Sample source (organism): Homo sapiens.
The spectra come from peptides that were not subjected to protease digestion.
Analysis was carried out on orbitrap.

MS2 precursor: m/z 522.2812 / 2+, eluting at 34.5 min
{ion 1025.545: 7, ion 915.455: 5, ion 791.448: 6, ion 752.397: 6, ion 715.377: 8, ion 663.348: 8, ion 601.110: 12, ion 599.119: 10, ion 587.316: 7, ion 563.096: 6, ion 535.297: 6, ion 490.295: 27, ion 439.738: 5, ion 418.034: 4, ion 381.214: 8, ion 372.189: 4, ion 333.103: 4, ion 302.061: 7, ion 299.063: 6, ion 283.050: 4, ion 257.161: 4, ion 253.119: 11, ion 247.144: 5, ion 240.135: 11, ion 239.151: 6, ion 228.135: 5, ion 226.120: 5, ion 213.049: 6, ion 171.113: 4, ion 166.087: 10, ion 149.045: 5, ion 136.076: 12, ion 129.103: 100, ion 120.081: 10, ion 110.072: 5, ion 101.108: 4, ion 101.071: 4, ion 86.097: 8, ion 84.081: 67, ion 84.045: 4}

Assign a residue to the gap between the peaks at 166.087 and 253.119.
With a residue mass of 87.032, serine (S) matches the gap of 87.032.

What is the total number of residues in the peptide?
It contains 9 residues.

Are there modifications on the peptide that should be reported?
No modifications to list.

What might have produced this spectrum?
KYGSVQKSF 99%

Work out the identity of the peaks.
m/z 84.045: imm(Q-NH3)
m/z 84.081: imm(K-NH3)
m/z 101.071: imm(Q)
m/z 101.108: a1
m/z 120.081: imm(F)
m/z 136.076: imm(Y)
m/z 166.087: y1
m/z 253.119: y2
m/z 372.189: int. GSVQ
m/z 381.214: y3
m/z 439.738: b8^2+
m/z 535.297: b5
m/z 663.348: b6
m/z 752.397: y7
m/z 791.448: b7
m/z 915.455: y8

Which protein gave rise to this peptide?
Olfactomedin-like protein 2A (OLFML2A, Q68BL7), residues 235 to 243.

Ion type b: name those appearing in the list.
b5, b6, b7 and b8.